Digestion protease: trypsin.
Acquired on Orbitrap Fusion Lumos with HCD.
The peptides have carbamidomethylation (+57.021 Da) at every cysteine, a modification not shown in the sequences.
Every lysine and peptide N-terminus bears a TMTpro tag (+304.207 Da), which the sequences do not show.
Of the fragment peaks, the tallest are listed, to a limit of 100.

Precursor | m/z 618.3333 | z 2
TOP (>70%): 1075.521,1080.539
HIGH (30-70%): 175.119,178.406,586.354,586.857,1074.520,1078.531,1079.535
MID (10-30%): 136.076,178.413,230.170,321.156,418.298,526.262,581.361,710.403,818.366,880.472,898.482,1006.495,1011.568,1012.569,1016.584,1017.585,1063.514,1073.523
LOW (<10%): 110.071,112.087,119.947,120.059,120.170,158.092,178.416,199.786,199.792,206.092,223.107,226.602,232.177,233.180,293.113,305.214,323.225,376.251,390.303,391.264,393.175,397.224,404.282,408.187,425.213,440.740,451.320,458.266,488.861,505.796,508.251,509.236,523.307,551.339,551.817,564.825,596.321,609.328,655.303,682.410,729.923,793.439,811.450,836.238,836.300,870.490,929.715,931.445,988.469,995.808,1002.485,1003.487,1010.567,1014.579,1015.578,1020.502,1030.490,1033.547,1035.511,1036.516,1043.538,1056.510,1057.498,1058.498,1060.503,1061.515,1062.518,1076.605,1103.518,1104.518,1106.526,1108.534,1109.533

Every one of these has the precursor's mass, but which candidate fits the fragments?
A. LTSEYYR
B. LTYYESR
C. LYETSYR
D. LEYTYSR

Candidate C. Ion matches (b and y): 4 for A, 4 for B, 10 for C and 7 for D.

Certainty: 0.99
Marked peaks:
  175.119 y1
  526.262 y4
  136.076 immonium Y
  710.403 b3
  418.298 b1
  898.482 b5
  581.361 b2
  818.366 y6
  880.472 b5-H2O
  321.156 y2-NH3
  305.214 cleaved tag
  158.092 y1-NH3
  811.450 b4
  609.328 p-H2O++
  425.213 y3
  408.187 y3-NH3
  793.439 b4-H2O
  682.410 a3
  655.303 y5
  390.303 a1
  870.490 a5
  509.236 y4-NH3
  508.251 y4-H2O
  1043.538 b6-H2O
  112.087 immonium R-NH3